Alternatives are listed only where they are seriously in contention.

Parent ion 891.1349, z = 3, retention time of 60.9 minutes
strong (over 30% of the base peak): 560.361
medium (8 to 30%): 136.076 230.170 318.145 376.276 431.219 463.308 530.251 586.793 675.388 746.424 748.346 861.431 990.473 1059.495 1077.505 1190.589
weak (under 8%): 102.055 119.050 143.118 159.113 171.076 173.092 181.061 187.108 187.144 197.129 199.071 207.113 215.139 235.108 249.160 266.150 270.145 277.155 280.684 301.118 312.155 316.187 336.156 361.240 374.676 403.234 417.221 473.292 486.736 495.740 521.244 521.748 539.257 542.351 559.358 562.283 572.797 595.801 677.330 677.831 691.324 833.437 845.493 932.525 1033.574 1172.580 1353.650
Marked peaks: 376.276 y1 +K[+229.1629], 463.308 y2 +S, 560.361 y3 +P, 280.684 y3 2+, 675.388 y4 +D, 746.424 y5 +A, 845.493 y6 +V, 932.525 y7 +S, 1033.574 y8 +T, 562.283 b2 +[+229.1629]-NW[+31.9898], 691.324 b3 +E, 748.346 b4 +G, 861.431 b5 +L, 990.473 b6 +E, 1077.505 b7 +S, 1190.589 b8 +L, 1353.650 b9 +Y, 542.351 y3-H2O, 1059.495 b7-H2O, 1172.580 b8-H2O, 833.437 a5, 159.113 internal SV-CO, 173.092 internal AT, 187.108 internal SV, 187.144 internal TL-CO, 197.129 internal TL-H2O, 207.113 internal YA-CO, 215.139 internal TL, 235.108 internal YA, 249.160 internal LY-CO, 277.155 internal LY, 316.187 internal TLT, 318.145 internal YAT-H2O, 336.156 internal YAT, 102.055 imm. E, 136.076 imm. Y, 230.170 whole tag
Candidate peptides:
1. [+229.1629]-NW[+31.9898]EGLESLYATLTSVADPSK[+229.1629]	90%
Mods: a TMT 6/10/11-plex tag on the N-terminus, dioxidation on W2 and a TMT 6/10/11-plex tag on K20
Calculated mass: 2670.3794 Da
Mass error: +1.3 ppm
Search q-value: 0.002
Source protein: Dehydrogenase/reductase SDR family member 7C (Dhrs7c, Q8CHS7)
Organism: Mus musculus

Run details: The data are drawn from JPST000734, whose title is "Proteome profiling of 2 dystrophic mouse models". The biological material was derived from Mus musculus. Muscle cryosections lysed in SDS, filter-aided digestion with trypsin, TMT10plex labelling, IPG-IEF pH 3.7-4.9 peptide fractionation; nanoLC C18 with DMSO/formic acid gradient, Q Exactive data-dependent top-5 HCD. Recorded for this sample: strain: C57BL/6 background; material: tibialis anterior muscle; health: mixed: healthy and Duchenne muscular dystrophy models; multiplexed genotypes: wild type, mdx, mdx52 (3 mice each); fraction: IEF fraction 23. Cleavage enzyme: trypsin. Tandem mass spectra were obtained on Q Exactive by means of HCD fragmentation.